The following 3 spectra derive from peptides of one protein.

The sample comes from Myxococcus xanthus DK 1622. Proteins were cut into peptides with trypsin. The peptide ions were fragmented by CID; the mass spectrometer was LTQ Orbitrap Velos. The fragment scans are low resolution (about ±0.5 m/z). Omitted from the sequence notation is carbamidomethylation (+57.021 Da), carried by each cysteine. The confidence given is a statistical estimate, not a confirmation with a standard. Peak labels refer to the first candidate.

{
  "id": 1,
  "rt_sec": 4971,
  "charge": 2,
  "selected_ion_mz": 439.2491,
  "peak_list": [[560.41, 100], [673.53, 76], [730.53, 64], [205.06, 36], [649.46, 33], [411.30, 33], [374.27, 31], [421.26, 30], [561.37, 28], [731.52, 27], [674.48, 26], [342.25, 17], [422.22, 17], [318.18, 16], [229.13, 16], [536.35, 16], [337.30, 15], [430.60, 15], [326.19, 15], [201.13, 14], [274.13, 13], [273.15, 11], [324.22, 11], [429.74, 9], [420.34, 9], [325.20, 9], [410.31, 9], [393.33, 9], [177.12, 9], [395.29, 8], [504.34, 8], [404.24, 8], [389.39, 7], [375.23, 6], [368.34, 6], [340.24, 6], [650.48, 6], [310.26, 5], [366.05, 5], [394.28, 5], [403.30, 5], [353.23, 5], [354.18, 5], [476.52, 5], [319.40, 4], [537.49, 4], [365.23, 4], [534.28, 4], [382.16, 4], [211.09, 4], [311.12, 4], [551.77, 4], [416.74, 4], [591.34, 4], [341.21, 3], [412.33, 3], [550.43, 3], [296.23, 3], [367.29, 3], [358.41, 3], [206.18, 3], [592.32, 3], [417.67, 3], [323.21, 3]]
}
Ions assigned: {"y4": 374.27, "y5 +W": 560.41, "y6 +L": 673.53, "y6(2+)": 337.30, "y7 +G": 730.53, "b2 +FG": 205.06, "b3 +L": 318.18, "b4 +W": 504.34, "a2": 177.12, "p-18(2+)": 430.60, "y4 iso1": 375.23, "y6 iso1": 674.48}
Best candidate: FGLWGGLK - high, 99%

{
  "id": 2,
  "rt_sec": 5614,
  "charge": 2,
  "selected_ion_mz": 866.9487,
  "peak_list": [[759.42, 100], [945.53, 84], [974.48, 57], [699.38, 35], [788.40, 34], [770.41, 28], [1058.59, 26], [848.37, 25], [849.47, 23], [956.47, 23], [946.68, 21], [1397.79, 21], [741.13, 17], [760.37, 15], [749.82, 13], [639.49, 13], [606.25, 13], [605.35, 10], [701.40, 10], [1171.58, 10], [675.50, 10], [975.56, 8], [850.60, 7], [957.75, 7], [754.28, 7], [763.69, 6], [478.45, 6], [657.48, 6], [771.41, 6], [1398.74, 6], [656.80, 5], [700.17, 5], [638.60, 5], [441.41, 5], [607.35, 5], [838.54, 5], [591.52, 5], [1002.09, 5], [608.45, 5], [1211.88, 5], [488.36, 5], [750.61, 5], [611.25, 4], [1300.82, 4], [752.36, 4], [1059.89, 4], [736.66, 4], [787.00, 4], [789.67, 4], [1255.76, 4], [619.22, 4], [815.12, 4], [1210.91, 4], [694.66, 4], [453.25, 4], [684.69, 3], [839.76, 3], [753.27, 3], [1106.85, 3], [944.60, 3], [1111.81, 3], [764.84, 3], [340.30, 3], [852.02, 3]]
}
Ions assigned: {"y7": 759.42, "y8 +W": 945.53, "y9 +L": 1058.59, "y10 +L": 1171.58, "y11 +E": 1300.82, "y12 +P": 1397.79, "y12(2+)": 699.38, "y13(2+) +T": 749.82, "b6": 675.50, "b7 +L": 788.40, "b8 +W": 974.48, "b11 +PAL": 1255.76, "y13-18(2+)": 741.13, "b6-18": 657.48, "b7-18": 770.41, "b8-18": 956.47, "y7 iso1": 760.37, "b7-18 iso1": 771.41, "y8 iso1": 946.68, "b8 iso1": 975.56, "y12 iso1": 1398.74}
Best candidate: AYTPELLWPALTDSR - high, 99%

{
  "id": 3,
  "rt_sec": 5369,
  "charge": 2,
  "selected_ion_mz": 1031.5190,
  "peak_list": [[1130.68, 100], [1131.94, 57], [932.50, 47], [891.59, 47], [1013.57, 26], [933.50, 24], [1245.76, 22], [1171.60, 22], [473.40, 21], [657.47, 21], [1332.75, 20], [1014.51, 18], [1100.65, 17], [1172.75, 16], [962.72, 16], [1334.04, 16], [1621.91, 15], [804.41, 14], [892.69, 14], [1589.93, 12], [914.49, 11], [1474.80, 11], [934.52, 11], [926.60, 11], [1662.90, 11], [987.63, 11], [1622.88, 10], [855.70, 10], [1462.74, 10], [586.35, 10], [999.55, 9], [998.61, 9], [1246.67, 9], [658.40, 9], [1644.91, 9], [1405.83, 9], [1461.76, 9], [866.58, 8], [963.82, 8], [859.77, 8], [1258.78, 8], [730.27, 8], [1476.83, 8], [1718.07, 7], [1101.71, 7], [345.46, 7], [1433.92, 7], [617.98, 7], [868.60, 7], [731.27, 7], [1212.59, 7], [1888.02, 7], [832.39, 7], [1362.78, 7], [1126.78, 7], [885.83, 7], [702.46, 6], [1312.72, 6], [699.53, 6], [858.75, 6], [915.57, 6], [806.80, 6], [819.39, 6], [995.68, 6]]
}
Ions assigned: {"y3 +GLR": 345.46, "y4 +Q": 473.40, "y5 +I": 586.35, "y6 +A": 657.47, "y8 +SF": 891.59, "y9 +A": 962.72, "y11 +PA": 1130.68, "y12 +D": 1245.76, "y13 +S": 1332.75, "y14 +E": 1461.76, "y15 +C": 1621.91, "b8": 932.50, "b10 +PA": 1100.65, "b11 +A": 1171.60, "b12 +S": 1258.78, "b13 +F": 1405.83, "b14 +A": 1476.83, "b15 +I": 1589.93, "b16 +Q": 1718.07, "b18 +GL": 1888.02, "b8-18": 914.49, "a6": 702.46, "y6 iso1": 658.40, "y8 iso1": 892.69, "b8-18 iso1": 915.57, "b8 iso1": 933.50, "y9 iso1": 963.82, "b10 iso1": 1101.71, "b11 iso1": 1172.75, "y12 iso1": 1246.67, "y15 iso1": 1622.88}
Best candidate: LLDVCESDPAASFAIQGLR - high, 99%

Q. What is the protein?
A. Uncharacterized protein (MXAN_0144, Q1DFZ6).

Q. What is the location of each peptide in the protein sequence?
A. FGLWGGLK (125-132), LLDVCESDPAASFAIQGLR (261-279), AYTPELLWPALTDSR (649-663).

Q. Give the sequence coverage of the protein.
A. 5% of the sequence (42 out of 910 residues).